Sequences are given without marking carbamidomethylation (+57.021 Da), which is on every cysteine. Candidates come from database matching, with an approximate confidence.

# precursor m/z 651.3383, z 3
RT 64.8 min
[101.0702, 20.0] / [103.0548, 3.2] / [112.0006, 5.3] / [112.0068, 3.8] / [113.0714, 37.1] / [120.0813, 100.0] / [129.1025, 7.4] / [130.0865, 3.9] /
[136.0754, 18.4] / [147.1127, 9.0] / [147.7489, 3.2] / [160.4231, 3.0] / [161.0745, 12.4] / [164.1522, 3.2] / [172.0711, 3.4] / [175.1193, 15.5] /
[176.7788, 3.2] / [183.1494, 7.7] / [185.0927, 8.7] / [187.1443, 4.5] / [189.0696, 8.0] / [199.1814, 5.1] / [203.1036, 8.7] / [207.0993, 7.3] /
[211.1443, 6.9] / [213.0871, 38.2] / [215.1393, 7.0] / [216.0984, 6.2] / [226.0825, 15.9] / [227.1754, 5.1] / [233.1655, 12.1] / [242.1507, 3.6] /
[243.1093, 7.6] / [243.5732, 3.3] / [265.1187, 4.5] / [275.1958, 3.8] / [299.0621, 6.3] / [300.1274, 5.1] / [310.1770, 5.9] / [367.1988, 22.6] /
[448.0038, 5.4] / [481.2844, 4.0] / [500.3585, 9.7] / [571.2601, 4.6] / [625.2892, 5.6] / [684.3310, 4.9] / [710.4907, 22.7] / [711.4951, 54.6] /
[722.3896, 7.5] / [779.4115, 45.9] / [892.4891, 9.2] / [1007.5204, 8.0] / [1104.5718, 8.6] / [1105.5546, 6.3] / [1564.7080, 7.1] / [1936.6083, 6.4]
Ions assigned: y1 147.1127 | y2 310.1770 | y3 367.1988 | y7 722.3896 | y8 779.4115 | y9 892.4891 | y10 1007.5204 | y11 1104.5718 | b2 189.0696 | y1-H2O 129.1025 | y1-NH3 130.0865 | b6-NH3 571.2601 | a2 161.0745 | internal GN 172.0711 | internal PD-CO 185.0927 | internal TL-CO 187.1443 | internal LI-CO 199.1814 | internal PD 213.0871 | internal TL 215.1393 | internal NT 216.0984 | internal LI 227.1754 | internal LGA 242.1507 | internal AGN 243.1093 | imm(F) 120.0813 | imm(Y) 136.0754
Candidates:
#1 GMANTLIFPDLGAGNIGYK, confident
Elemental formula: C88H138N22O26S
Monoisotopic mass: 1950.9873 Da
Precursor error: +2.9 ppm
Share of listed intensity explained: 54%
Backbone bonds with an ion: 9 of 18
Source protein: Phosphate acetyltransferase (pta, S6A3H8)
Residues: 269-287
Measured neutral mass: 1950.993 Da

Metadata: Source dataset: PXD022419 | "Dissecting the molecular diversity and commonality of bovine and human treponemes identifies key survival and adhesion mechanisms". Conditions of this sample: organism: Treponema pedis; material: cell pellet. Proteins were subjected to digestion with trypsin. Instrument for these spectra: Q Exactive.